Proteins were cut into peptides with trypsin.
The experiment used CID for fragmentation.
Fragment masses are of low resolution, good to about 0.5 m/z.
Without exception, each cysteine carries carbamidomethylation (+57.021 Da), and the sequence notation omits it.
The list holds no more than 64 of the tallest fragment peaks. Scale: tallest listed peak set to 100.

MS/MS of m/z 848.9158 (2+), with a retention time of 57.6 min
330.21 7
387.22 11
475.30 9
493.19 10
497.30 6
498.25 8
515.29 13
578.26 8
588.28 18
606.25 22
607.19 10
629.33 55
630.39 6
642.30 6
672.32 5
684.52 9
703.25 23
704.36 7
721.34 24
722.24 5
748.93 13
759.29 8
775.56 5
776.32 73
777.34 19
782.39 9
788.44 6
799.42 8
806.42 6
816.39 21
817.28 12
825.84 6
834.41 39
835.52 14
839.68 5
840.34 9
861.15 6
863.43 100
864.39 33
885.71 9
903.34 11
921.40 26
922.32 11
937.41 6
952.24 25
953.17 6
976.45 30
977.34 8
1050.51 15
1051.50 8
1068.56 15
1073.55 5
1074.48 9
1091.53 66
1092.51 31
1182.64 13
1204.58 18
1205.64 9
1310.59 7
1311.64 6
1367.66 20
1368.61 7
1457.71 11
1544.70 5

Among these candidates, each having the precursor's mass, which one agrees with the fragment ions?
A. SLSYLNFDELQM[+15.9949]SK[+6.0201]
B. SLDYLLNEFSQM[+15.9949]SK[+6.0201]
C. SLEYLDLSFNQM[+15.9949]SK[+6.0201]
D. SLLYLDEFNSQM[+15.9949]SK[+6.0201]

Which one? C, SLEYLDLSFNQM[+15.9949]SK[+6.0201]. Per candidate, the matched b and y ions number 8 for A, 7 for B, 22 for C and 9 for D.

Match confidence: 99%
Assigned peaks: 330.21 -> b(3), 387.22 -> y(3), 475.30 -> b(4)-H2O, 493.19 -> b(4), 497.30 -> y(4)-H2O, 498.25 -> y(4)-NH3, 515.29 -> y(4), 578.26 -> a(5), 588.28 -> b(5)-H2O, 606.25 -> b(5), 607.19 -> b(5) iso1, 629.33 -> y(5), 630.39 -> y(5) iso1, 684.52 -> y(11)^2, 703.25 -> b(6)-H2O, 721.34 -> b(6), 722.24 -> b(6) iso1, 748.93 -> y(12)^2, 759.29 -> y(6)-NH3, 776.32 -> y(6), 777.34 -> y(6) iso1, 806.42 -> a(7), 816.39 -> b(7)-H2O, 817.28 -> b(7)-H2O iso1, 834.41 -> b(7), 835.52 -> b(7) iso1, 863.43 -> y(7), 864.39 -> y(7) iso1, 921.40 -> b(8), 922.32 -> b(8) iso1, 976.45 -> y(8), 977.34 -> y(8) iso1, 1050.51 -> b(9)-H2O, 1051.50 -> b(9)-H2O iso1, 1068.56 -> b(9), 1073.55 -> y(9)-H2O, 1074.48 -> y(9)-NH3, 1091.53 -> y(9), 1092.51 -> y(9) iso1, 1182.64 -> b(10), 1204.58 -> y(10), 1205.64 -> y(10) iso1, 1310.59 -> b(11), 1311.64 -> b(11) iso1, 1367.66 -> y(11), 1368.61 -> y(11) iso1, 1457.71 -> b(12), 1544.70 -> b(13)